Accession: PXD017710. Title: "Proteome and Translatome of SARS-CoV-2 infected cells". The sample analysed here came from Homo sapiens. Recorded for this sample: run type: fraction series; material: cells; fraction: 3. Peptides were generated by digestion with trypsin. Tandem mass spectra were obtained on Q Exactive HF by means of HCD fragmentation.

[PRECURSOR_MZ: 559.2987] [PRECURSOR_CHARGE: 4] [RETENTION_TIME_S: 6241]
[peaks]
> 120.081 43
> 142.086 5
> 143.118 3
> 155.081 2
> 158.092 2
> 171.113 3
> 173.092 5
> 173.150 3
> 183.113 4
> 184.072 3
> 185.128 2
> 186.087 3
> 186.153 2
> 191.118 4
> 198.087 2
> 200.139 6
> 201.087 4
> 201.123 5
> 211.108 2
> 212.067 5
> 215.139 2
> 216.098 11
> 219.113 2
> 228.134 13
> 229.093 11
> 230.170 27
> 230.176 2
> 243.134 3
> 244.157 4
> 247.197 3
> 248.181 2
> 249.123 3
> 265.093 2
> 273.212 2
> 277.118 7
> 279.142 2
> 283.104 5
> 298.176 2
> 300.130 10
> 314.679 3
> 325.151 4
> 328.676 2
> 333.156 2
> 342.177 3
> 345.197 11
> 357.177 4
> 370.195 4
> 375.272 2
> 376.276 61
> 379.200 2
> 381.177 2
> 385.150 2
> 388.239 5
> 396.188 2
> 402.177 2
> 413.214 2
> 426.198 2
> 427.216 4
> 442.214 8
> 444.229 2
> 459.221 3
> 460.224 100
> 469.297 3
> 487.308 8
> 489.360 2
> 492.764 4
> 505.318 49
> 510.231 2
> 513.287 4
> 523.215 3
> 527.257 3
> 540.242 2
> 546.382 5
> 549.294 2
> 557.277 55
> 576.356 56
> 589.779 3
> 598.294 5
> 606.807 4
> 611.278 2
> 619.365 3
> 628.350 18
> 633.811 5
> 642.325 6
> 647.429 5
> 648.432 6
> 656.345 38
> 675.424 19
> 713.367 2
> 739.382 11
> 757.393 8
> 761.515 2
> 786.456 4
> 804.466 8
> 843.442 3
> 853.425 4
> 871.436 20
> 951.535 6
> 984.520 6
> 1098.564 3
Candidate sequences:
1. (tmt)-DDPVTNLNNAFEVAEK(tmt) (0.99)
Modifications: a TMT 6/10/11-plex tag on the N-terminus and a TMT 6/10/11-plex tag on K16; Molecular formula: C92[13C]8H158N22[15N]2O33; Calculated monoisotopic mass: 2233.1632 Da; Error: +1.1 ppm; Share of listed intensity explained: 79%; Protein match: Alpha-actinin-4 (ACTN4, O43707); Protein positions: 218-233; Organism: Homo sapiens; Measured neutral mass: 2233.166 Da; Order not shown by the fragments: N9-A10
Fragment assignments: 120.081: immonium F, 143.118: VA-CO internal, 158.092: NA-CO internal, 171.113: VA internal, 173.092: AE-CO internal, 183.113: VT-H2O internal, 186.087: NA internal, 191.118: AF-CO internal, 198.087: TN-H2O internal, 200.139: NL-CO internal, 201.087: AE internal, 201.123: VT internal, 216.098: TN internal, 219.113: AF internal, 228.134: NL internal, 229.093: NN internal, 230.170: cleaved tag, 244.157: y2-H2O++, 249.123: FE-CO internal, 277.118: FE internal, 298.176: PVT internal, 300.130: NNA internal, 333.156: NAF internal, 342.177: NLN internal, 345.197: b1, 376.276: y1, 413.214: LNNA internal, 442.214: b2-H2O, 460.224: b2, 487.308: y2-H2O, 505.318: y2, 557.277: b3, 576.356: y3, 628.350: a4, 656.345: b4, 675.424: y4, 757.393: b5, 786.456: y5-H2O, 804.466: y5, 843.442: a6, 853.425: b6-H2O, 871.436: b6, 951.535: y6, 984.520: b7, 1098.564: b8